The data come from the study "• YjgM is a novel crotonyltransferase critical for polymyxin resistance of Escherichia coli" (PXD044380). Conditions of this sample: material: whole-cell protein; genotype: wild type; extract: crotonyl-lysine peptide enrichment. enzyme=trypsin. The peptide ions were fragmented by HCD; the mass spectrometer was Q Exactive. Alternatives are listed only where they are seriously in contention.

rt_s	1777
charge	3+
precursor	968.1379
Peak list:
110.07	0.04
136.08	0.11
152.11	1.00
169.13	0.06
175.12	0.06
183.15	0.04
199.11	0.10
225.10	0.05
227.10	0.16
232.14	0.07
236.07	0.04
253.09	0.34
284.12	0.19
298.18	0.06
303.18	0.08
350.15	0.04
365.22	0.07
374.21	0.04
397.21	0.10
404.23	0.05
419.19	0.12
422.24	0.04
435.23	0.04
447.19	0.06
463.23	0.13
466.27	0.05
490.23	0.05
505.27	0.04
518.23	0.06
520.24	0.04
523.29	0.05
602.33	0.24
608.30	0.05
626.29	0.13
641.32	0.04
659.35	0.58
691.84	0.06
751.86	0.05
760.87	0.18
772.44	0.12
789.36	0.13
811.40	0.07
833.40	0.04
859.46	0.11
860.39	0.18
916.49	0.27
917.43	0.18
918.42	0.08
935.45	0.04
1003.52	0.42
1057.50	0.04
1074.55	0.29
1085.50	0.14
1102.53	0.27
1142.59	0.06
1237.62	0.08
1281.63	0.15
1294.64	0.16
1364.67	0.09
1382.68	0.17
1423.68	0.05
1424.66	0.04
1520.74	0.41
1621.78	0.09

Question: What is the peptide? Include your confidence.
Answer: DHPIYYAGPAK[Crotonyl]TPEGYASGSLGPTTAGR
P(correct): 99%

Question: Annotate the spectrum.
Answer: y1 175.12; y2 232.14; y3 303.18; y4 404.23; y5 505.27; y6 602.33; y7 659.35; y8 772.44; y9 859.46; y10 916.49; y11 1003.52; y12 1074.55; y13 1237.62; y14 1294.64; y15 1423.68; y16 1520.74; y16++ 760.87; y17 1621.78; y17++ 811.40; b2 253.09; b3 350.15; b4 463.23; b5 626.29; b6 789.36; b7 860.39; b8 917.43; b10 1085.50; b11 1281.63; b11++ 641.32; b12 1382.68; b12++ 691.84; b15++ 833.40; y16-H2O++ 751.86; a2 225.10; a4 435.23; int(TP) 199.11; int(PE) 227.10; int(PEG) 284.12; int(K[Crotonyl]T) 298.18; int(PAK[Crotonyl]) 365.22; int(PIY) 374.21; int(GPAK[Crotonyl]) 422.24; int(PEGY) 447.19; int(PAK[Crotonyl]T) 466.27; int(PEGYA) 518.23; immonium H 110.07; immonium Y 136.08

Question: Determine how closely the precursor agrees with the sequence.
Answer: By calculation the m/z is 968.1384, which means an error of -0.5 ppm.

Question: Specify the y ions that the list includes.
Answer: y1, y2, y3, y4, y5, y6, y7, y8, y9, y10, y11, y12, y13, y14, y15, y16 and y17.